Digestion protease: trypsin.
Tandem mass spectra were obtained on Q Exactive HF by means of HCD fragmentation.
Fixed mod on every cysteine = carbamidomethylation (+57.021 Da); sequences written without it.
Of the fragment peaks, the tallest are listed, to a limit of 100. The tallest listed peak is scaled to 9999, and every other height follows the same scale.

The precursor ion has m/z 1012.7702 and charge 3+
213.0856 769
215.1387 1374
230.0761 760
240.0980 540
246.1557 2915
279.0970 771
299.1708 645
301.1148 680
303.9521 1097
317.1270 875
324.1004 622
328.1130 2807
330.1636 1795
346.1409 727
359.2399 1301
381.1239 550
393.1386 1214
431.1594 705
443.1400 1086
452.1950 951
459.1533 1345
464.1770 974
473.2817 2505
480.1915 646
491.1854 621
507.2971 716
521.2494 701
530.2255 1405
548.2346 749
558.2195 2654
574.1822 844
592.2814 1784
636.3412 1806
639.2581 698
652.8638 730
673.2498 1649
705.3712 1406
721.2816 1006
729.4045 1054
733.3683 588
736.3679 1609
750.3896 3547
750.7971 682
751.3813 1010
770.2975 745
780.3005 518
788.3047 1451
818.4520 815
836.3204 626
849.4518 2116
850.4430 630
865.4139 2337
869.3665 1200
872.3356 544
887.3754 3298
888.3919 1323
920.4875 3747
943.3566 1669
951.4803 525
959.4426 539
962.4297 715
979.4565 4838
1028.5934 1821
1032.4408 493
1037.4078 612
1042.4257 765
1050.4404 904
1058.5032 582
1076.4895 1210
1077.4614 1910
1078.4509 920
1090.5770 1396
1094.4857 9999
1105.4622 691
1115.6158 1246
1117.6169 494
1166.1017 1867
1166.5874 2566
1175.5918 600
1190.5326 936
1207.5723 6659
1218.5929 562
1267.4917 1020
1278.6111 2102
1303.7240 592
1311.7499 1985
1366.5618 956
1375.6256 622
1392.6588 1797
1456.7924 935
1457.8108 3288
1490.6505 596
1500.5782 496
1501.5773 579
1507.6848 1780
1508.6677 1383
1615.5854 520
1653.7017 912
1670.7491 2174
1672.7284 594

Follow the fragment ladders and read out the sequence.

Precursor: m/z 1012.7702; charge: 3+; neutral mass: 3035.289 Da.

y series read C-terminus first; origin at water plus a proton (19.018):
y2 246.1557: +227.1379 = tentatively A + R, or L/I + N, or Q + V, order unknown
y3 359.2399: +113.0842 = L/I
y4 473.2817: +114.0418 = N
y5 636.3412: +163.0595 = Y
y6 750.3896: +114.0484 = N
y7 865.4139: +115.0243 = D
y8 979.4565: +114.0426 = N
y9 1094.4857: +115.0292 = D
y10 1207.5723: +113.0866 = L/I
y11 1278.6111: +71.0388 = A
y12 1392.6588: +114.0477 = N
y13 1507.6848: +115.0260 = D
y14 1670.7491: +163.0643 = Y
Gap from the last y ion to MH+: 1365.55 = a gap, not read here

b series from the N-terminal end, starting value H+ (1.007):
b2 215.1387: +214.1314 = tentatively L/I + T, order unknown
b3 330.1636: +115.0249 = D
b? 788.3047: +458.1411 = a gap, not read here
b? 887.3754: +99.0707 = V
b? 1050.4404: +163.0650 = Y
b? 1267.4917: +217.0513 = tentatively C(+57.02) + G, order unknown
b? 1366.5618: +99.0701 = V

The steps fix [214.1314]D[458.1411]VY[217.0513]VYDNALDNDNYNL[227.1379], where a mass stands for residues that they leave open. L is written for L/I.

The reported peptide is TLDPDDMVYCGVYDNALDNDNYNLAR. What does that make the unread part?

TL accounts for the 214.1314 gap (calc. 214.132).
PDDM accounts for the 458.1411 gap (calc. 458.147).
C(+57.02)G accounts for the 217.0513 gap (calc. 217.052).
AR accounts for the 227.1379 gap (calc. 227.138).
Its calculated mass is 3035.291 Da, and the precursor gives 3035.289.

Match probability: 0.99
Labelled peaks: y2 = 246.1557 | y3 = 359.2399 | y4 = 473.2817 | y5 = 636.3412 | y6 = 750.3896 | y7 = 865.4139 | y8 = 979.4565 | y9 = 1094.4857 | y10 = 1207.5723 | y11 = 1278.6111 | y12 = 1392.6588 | y13 = 1507.6848 | y14 = 1670.7491 | y20(2+) = 1190.5326 | b2 = 215.1387 | b3 = 330.1636 | b7 = 788.3047 | b8 = 887.3754 | b9 = 1050.4404 | b11 = 1267.4917 | b12 = 1366.5618 | y6-NH3 = 733.3683 | y8-NH3 = 962.4297 | y9-H2O = 1076.4895 | y9-NH3 = 1077.4614 | y12-NH3 = 1375.6256 | y13-NH3 = 1490.6505 | y14-NH3 = 1653.7017 | b6-H2O = 639.2581 | b7-H2O = 770.2975 | b8-H2O = 869.3665 | b9-H2O = 1032.4408 | internal-DP = 213.0856 | internal-DN = 230.0761 | internal-YD = 279.0970 | internal-NAL = 299.1708 | internal-DNA = 301.1148 | internal-CGV = 317.1270 | internal-YC = 324.1004 | internal-DPD = 328.1130 | internal-DMV = 346.1409 | internal-YCG = 381.1239 | internal-YDN = 393.1386 | internal-DPDD = 443.1400 | internal-PDDM = 459.1533 | internal-YDNA = 464.1770 | internal-VYCG = 480.1915 | internal-PDDMV = 558.2195 | internal-PDDMVY = 721.2816